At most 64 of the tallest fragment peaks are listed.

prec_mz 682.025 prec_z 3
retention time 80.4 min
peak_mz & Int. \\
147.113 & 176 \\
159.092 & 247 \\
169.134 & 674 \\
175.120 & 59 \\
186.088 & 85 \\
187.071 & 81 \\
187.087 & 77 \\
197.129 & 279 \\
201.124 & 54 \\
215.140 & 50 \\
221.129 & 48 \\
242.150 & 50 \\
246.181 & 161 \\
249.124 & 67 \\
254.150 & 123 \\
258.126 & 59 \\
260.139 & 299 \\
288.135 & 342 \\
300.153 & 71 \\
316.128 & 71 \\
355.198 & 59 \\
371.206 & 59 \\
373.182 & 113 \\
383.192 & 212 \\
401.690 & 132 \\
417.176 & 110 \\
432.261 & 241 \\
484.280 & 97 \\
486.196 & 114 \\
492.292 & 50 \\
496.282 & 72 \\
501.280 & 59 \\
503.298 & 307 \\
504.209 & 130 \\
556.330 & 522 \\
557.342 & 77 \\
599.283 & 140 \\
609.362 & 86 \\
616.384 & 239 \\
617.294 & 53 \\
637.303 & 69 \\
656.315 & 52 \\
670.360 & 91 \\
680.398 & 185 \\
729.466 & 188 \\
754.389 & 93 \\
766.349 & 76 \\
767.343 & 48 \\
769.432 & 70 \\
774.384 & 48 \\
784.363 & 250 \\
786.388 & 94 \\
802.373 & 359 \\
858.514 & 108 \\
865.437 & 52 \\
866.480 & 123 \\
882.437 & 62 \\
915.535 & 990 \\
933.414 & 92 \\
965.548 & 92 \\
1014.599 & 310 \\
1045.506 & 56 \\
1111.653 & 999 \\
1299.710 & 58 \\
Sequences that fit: {"TWESIQGMPVGELLAWVK": "near certain, 99%"}
PTMs: none
Formula: C95H146N22O26S
Calculated mass: 2043.0499 Da
Matched intensity: 80%
Backbone bonds with an ion: 16 of 17
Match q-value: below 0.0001
From protein: Ribosomal RNA small subunit methyltransferase I (rsmI, A0A6L9JMC6)
Residues: 201-218
Protein's organism: Photorhabdus laumondii
Precursor neutral mass: 2043.053 Da
Stretches of unproven order: T1-W2
Interpreted peaks: y1 (147.113), Imm-W (159.092), int PV-28 (169.134), int QG (186.088), int GE (187.071), int PV (197.129), int SI (201.124), int IQ (242.150), y2 (246.181), int PVG (254.150), int AW (258.126), a2 (260.139), b2 (288.135), int GEL (300.153), int WE (316.128), int LAW (371.206), int PVGE (383.192), b3 (417.176), y3 (432.261), b4-18 (486.196), int PVGEL (496.282), y4 (503.298), b4 (504.209), y10^2+ (556.330), b5-18 (599.283), int PVGELL (609.362), y5 (616.384), b5 (617.294), y6 (729.466), a7 (774.384), b7-18 (784.363), b7 (802.373), y7 (858.514), y8 (915.535), b8 (933.414), y9 (1014.599), y10 (1111.653), y12 (1299.710)

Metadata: Biological source: Photorhabdus laumondii. Proteolysis: trypsin. The measurements were made on Q Exactive.